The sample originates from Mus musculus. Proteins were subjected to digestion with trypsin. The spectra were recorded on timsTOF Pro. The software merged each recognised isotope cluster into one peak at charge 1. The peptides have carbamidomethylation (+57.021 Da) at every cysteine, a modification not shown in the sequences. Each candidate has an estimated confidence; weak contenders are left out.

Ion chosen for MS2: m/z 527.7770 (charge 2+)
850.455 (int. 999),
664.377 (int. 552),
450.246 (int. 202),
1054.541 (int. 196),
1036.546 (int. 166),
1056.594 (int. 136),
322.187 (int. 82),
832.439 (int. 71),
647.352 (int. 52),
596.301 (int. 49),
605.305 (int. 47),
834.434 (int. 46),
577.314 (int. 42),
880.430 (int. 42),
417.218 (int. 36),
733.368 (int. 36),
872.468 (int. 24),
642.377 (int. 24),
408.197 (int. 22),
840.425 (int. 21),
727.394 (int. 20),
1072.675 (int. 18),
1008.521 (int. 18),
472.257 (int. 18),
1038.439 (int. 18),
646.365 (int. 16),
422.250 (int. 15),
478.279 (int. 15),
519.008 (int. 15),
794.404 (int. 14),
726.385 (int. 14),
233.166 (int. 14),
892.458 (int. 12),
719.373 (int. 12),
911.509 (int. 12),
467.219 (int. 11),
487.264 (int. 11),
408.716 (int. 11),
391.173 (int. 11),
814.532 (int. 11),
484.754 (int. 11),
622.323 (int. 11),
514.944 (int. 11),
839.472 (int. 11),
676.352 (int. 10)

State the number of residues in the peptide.
7 residues in total.

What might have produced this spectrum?
1. GFWK[hydroxyisobutyryl]QFR - probable

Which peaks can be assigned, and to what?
[(850.455, "y5"), (664.377, "y4"), (450.246, "y3"), (1054.541, "precursor"), (322.187, "y2"), (647.352, "y4-NH3"), (605.305, "b4"), (577.314, "a4"), (880.430, "b6"), (417.218, "y5-NH3^2+"), (733.368, "b5"), (646.365, "y4-H2O"), (391.173, "b3")]

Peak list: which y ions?
y2, y3, y4 and y5.